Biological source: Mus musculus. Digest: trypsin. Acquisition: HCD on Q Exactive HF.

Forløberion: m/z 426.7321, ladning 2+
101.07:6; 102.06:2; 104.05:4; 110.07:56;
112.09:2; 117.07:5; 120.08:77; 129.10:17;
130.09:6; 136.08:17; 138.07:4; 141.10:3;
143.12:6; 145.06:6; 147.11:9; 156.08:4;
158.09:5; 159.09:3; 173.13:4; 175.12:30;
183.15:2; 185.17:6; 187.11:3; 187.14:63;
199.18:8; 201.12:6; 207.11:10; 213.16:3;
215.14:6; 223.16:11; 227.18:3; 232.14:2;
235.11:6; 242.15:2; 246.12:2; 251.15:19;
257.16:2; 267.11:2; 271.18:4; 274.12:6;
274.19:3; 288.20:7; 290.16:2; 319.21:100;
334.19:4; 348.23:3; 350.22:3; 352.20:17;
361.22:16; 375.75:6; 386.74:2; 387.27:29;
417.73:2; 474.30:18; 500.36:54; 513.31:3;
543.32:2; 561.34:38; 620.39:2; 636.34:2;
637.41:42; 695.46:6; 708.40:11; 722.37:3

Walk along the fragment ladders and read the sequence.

The precursor m/z of 426.7321 at charge 2+ translates to a neutral mass of 851.450 Da.

y ions: C-terminus first, starting mass water plus a proton (19.018):
y1 175.12: +156.10 = R
y2 274.19: +99.07 = V
y3 361.22: +87.03 = S
y4 474.30: +113.08 = L/I
y5 561.34: +87.04 = S
y6 708.40: +147.06 = F
Spacing between the final y ion and MH+: 144.06 = a gap that may be G + S (this step gives no order)

The steps fix [144.06 Da]FSLSVR, where a mass stands for residues that they leave open. Each L may be isoleucine.

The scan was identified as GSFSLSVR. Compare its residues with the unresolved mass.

Gap 144.06 -> GS (144.053)
Whole peptide: calculated 851.450 Da, measured 851.450.

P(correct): 0.99
Annotated peaks:
112.09 Imm-R-NH3
117.07 a2
120.08 Imm-F
145.06 b2
158.09 y1-NH3
175.12 y1
257.16 y2-NH3
274.12 b3-H2O
274.19 y2
361.22 y3
417.73 p-H2O++
474.30 y4
543.32 y5-H2O
561.34 y5
708.40 y6